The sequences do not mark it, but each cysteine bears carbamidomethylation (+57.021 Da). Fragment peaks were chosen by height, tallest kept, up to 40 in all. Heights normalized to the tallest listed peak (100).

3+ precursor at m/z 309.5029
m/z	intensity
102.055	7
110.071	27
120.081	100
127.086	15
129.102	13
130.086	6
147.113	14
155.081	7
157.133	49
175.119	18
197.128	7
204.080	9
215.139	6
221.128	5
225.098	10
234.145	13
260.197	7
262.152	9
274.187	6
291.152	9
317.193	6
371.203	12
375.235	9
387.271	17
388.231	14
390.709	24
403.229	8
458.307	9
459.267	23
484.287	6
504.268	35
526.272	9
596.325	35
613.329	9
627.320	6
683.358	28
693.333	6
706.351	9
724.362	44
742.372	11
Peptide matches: {"AIEELHSK": "secure"}
Theoretical neutral mass: 925.4869 Da | Precursor error: -0.0 ppm | Backbone bonds with an ion: 6 of 7
Marked peaks: 157.133 a2; 724.362 y6-H2O; 110.071 immonium H; 147.113 y1; 129.102 y1-H2O; 234.145 y2; 371.203 y3; 742.372 y6; 613.329 y5; 102.055 immonium E; 130.086 y1-NH3; 484.287 y4

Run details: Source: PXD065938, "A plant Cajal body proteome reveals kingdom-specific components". Sample: Nicotiana benthamiana. Digest: trypsin. Where isotope peaks gave a fragment's charge, it was converted to its singly charged m/z.